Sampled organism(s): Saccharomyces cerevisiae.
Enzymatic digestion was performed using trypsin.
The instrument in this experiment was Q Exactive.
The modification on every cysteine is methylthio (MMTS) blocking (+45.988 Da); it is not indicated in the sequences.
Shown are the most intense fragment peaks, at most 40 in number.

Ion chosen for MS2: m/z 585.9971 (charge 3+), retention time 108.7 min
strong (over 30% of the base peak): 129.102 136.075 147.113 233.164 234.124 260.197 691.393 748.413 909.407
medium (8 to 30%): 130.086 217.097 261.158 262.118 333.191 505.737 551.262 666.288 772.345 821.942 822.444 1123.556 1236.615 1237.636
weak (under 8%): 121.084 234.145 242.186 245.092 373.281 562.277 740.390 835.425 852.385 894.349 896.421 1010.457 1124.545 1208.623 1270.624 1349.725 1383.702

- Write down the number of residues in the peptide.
  15 residues.

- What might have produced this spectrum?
  LFNGPNVREENIILK (confidence 99%)

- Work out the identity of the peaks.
  129.102,y1-H2O
130.086,y1-NH3
147.113,y1
233.164,a2
234.124,int FN-CO
242.186,y2-H2O
260.197,y2
261.158,b2
262.118,int FN
373.281,y3
691.393,y12++
740.390,b13-NH3++
748.413,y13++
821.942,y14++
822.444,y14++ isotope
1270.624,b11
1383.702,b12

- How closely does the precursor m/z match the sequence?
  +0.9 ppm, based on a calculated m/z of 585.9966.

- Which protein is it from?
  Acetyl-CoA carboxylase (ACC1, Q00955), residues 939 to 953.